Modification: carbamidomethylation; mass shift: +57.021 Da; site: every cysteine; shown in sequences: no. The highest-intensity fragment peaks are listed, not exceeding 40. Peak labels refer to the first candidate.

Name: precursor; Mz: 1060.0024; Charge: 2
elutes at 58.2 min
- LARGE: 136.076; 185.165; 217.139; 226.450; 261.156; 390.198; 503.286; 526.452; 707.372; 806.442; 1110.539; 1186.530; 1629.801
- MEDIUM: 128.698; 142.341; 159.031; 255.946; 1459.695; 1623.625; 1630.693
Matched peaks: 136.076 (imm Y), 261.156 (y3), 390.198 (y4), 503.286 (y5), 707.372 (y7), 1110.539 (y10-NH3)
Match: YPGQITSNMFCLGFLEGGK (90%)
Calculated mass: 2117.9914 Da | Bonds covered: 4 of 18

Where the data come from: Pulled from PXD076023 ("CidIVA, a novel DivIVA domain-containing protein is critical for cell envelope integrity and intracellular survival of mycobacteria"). FLAG immunoprecipitation from cell lysates; reduction with TCEP, alkylation with iodoacetamide, trypsin digestion 16 h at 37 °C, C18 cleanup; LC-MS/MS on Orbitrap, Proteome Discoverer results. Sample conditions: organism: Mycobacterium smegmatis; material: cell lysate immunoprecipitate; treatment: anti-FLAG pull-down; time: 12 h growth. The digestion used trypsin. Instrument = orbitrap; fragmentation = HCD.